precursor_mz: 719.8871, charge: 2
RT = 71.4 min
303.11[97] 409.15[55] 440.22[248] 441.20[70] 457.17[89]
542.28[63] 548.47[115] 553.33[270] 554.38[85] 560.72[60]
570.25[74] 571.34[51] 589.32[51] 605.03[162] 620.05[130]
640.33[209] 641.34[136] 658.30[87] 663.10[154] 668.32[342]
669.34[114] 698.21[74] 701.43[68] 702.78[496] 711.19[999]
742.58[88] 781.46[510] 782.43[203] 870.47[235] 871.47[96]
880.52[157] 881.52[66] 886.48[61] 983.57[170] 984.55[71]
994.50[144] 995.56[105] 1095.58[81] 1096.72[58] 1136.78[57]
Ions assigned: 303.11 y2; 440.22 y3; 553.33 y4; 668.32 y5; 781.46 y6; 880.52 y7; 994.50 y8; 1095.58 y9; 548.47 y9²⁺; 605.03 y10²⁺; 658.30 b6; 886.48 b8; 542.28 b5-NH3; 640.33 b6-H2O; 711.19 precursor-H2O²⁺; 441.20 y3+i; 554.38 y4+i; 669.34 y5+i; 782.43 y6+i; 881.52 y7+i; 995.56 y8+i; 1096.72 y9+i
Match: ETLTNVLDIHQR
Match confidence: 0.99
Next best: n/a
Elemental formula: C61H103N19O21
Theoretical neutral mass: 1437.7576 Da
Explained intensity: 66%
Backbone bonds with an ion: 9 of 11
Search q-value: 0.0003
From protein: Acetyl-coenzyme A carboxylase carboxyl transferase subunit beta (accD, A0A7V9Z497)
Residues: 270-281
Species: Thermaerobacillus caldiproteolyticus
Precursor neutral mass: 1437.760 Da
Stretches of unproven order: E1-T2, Q11-R12

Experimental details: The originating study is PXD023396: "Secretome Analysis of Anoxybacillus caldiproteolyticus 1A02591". The sample is from Thermaerobacillus caldiproteolyticus. The sample: strain: 1A02591; material: culture supernatant (secretome); medium: casein medium (0.3% casein, 0.2% yeast extract, artificial seawater, pH 7.5); time: 12 h growth at 55°C; extract: TCA/acetone precipitated proteins, trypsin digest; genome: JAEILW000000000. Digested with trypsin. Setup: LTQ Orbitrap Elite, CID. Low-resolution MS/MS; allow 0.5 m/z on fragment masses.